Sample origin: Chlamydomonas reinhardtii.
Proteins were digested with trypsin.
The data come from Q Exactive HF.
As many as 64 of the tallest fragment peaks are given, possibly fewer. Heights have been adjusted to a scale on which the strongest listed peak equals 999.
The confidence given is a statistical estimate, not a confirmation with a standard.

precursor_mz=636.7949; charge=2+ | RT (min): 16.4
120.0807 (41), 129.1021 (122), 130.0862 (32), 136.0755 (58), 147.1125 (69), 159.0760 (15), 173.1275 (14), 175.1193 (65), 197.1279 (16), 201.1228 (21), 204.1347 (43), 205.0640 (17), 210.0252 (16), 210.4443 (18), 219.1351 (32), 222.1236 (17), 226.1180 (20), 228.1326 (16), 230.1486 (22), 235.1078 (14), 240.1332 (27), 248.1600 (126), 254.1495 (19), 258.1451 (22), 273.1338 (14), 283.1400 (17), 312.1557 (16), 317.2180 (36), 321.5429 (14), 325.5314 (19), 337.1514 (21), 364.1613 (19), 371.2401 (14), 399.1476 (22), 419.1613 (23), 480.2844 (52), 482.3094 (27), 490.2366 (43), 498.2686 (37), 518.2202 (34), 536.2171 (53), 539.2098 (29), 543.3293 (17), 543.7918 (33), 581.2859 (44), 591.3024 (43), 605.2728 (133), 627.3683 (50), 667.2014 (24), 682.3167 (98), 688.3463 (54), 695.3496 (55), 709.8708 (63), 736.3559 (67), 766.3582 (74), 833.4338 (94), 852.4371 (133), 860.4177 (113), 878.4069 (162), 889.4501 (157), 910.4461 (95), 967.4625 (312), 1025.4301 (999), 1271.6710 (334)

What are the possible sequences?
TGFDDRAFDTK
Probability: 0.99
Competing matches: n/a

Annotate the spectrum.
b9 = 1025.4301, y2 = 248.1600, y1-H2O = 129.1021, y1 = 147.1125, y5 = 581.2859, internal DRAF = 490.2366, immonium F = 120.0807, y1-NH3 = 130.0862, y2-H2O = 230.1486, b2 = 159.0760

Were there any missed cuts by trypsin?
The enzyme failed to cut after R6, giving a count of 1.